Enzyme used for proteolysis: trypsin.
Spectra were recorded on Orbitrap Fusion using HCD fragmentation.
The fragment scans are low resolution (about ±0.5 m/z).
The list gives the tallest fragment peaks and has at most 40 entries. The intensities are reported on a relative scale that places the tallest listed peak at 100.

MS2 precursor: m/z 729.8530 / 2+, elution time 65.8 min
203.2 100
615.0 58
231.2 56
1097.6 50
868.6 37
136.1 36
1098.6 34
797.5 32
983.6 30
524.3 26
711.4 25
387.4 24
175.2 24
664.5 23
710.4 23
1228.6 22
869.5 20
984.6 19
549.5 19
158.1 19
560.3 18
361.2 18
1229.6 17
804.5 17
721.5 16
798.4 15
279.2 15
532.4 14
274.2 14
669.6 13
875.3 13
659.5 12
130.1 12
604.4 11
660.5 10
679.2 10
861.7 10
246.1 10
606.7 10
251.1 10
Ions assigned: y1-NH3 = 158.1 | y1 = 175.2 | a2 = 203.2 | b2 = 231.2 | y2 = 274.2 | y3 = 387.4 | y4 = 524.3 | y9²⁺ = 549.5 | y10²⁺ = 615.0 | y11²⁺ = 664.5 | y5 = 710.4 | y6 = 797.5 | y6 13C = 798.4 | y7 = 868.6 | y7 13C = 869.5 | y8 = 983.6 | y8 13C = 984.6 | y9 = 1097.6 | y9 13C = 1098.6 | y10 = 1228.6 | y10 13C = 1229.6
Putative peptide: MVMNDASWHLVR 0.99
Modifications: none
Elemental formula: C63H99N19O17S2
Theoretical neutral mass: 1457.6908 Da
Error: +0.5 ppm
Backbone bonds with an ion: 11 of 11
Neutral mass: 1457.691 Da
Termini: one end was not made by the enzyme